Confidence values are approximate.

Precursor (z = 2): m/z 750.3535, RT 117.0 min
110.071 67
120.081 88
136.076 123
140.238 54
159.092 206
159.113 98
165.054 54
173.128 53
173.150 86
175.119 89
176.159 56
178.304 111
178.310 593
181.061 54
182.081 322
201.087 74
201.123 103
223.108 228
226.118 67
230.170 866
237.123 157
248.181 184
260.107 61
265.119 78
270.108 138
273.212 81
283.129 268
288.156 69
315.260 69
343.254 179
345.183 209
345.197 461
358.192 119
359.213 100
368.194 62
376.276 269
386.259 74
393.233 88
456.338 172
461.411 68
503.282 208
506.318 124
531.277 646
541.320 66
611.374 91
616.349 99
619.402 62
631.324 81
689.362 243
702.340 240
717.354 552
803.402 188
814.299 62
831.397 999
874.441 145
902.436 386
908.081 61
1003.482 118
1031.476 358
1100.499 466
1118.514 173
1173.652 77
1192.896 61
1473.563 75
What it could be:
* [TMT6plex]-DWWNAESVTY (confidence 99%)
Calculated monoisotopic mass: 1498.6931 Da
Matched intensity: 60%
Bonds covered: 9 of 9
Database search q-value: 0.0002
Measured neutral mass: 1498.692 Da
Peptide ends: one end was not made by the enzyme
Order not shown by the fragments: none
Peak labels: 182.081 y(1); 283.129 y(2); 345.197 b(1); 531.277 b(2); 717.354 b(3); 831.397 b(4); 902.436 b(5); 1031.476 b(6); 1118.514 b(7); 265.119 y(2)-H2O; 1100.499 b(7)-H2O; 503.282 a(2); 689.362 a(3); 803.402 a(4); 874.441 a(5); 1003.482 a(6); 173.128 int VT-CO; 201.087 int AE; 201.123 int VT; 288.156 int SVT; 136.076 immonium Y; 159.092 immonium W; 230.170 cleaved tag

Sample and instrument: The sample under study is from Mus musculus. Experimental condition: material: jejunal tissue. The peptides result from digestion with trypsin. The fragmentation method was HCD, and the measurements were made on Orbitrap Fusion Lumos.